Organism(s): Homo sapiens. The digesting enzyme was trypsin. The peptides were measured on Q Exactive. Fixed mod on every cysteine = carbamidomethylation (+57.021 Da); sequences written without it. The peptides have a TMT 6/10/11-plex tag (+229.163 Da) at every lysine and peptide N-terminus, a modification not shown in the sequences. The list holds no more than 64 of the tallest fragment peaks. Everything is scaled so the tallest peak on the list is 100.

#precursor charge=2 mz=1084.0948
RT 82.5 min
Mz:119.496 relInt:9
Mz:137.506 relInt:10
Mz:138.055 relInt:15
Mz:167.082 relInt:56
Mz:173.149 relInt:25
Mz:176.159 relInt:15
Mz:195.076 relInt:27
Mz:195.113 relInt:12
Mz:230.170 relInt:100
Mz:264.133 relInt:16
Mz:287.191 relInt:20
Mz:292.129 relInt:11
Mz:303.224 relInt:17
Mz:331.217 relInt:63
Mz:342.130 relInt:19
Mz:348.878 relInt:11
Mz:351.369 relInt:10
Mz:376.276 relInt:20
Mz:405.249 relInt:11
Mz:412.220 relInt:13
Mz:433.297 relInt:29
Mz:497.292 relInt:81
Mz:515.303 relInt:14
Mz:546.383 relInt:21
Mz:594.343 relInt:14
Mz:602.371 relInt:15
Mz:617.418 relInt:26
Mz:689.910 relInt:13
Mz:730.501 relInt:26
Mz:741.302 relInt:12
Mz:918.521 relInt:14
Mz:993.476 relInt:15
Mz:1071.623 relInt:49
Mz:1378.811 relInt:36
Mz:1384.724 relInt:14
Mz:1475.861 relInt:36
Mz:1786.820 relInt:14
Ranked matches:
1. TPS(ph)PPPPIPEDIALGK, probability 99%
Elemental formula: C91[13C]8H162N19[15N]2O30P | Calculated monoisotopic mass: 2166.1743 Da | Explained intensity: 63% | Bonds covered: 9 of 15 | Species: Homo sapiens | Precursor neutral mass: 2166.175 Da
Assignments:
| m/z | ion |
|---|---|
| 376.276 | y1 |
| 433.297 | y2 |
| 546.383 | y3 |
| 617.418 | y4 |
| 730.501 | y5 |
| 1071.623 | y8 |
| 1378.811 | y11 |
| 689.910 | y11++ |
| 1475.861 | y12 |
| 331.217 | b1 |
| 497.292 | b3-H3PO4 |
| 594.343 | b4-H3PO4 |
| 303.224 | a1 |
| 195.113 | PP internal |
| 342.130 | PED internal |
| 405.249 | PPPI internal |
| 230.170 | tag ion |